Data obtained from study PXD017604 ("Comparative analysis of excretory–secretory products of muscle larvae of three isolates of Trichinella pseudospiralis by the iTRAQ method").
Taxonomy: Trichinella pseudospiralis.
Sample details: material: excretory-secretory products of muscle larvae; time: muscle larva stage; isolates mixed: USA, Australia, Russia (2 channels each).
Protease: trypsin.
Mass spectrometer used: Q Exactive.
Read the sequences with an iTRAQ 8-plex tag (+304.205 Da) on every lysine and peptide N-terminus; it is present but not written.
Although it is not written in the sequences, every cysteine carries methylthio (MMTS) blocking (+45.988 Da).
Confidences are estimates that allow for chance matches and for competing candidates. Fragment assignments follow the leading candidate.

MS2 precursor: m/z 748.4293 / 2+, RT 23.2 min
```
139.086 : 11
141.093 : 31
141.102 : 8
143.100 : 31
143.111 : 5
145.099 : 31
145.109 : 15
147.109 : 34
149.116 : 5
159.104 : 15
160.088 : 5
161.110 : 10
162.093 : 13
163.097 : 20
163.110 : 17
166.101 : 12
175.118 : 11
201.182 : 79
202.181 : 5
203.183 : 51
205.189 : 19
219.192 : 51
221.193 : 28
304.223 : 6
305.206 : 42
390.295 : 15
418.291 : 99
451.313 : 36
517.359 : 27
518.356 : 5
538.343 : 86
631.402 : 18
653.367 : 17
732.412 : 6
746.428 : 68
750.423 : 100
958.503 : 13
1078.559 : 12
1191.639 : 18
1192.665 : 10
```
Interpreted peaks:
y1+ +K: 451.313
y2+ +S: 538.343
y3+ +N(deam): 653.367
y4+ +P: 750.423
y7+ +VND: 1078.559
b1+ +I: 418.291
b2+ +V: 517.359
b3+ +N: 631.402
b4+ +D: 746.428
b6+ +PN(deam): 958.503
y4-H2O+: 732.412
a1+: 390.295
whole tag: 305.206
Best match: IVNDPN(deam)SK [almost certain, 99%]
Mods: deamidation on N6
Molecular formula: C51[13C]14H110N16[15N]2O21
Monoisotopic mass: 1494.8503 Da
Share of listed intensity explained: 50%
Bonds covered: 7 of 7
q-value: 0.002
Order not shown by the fragments: none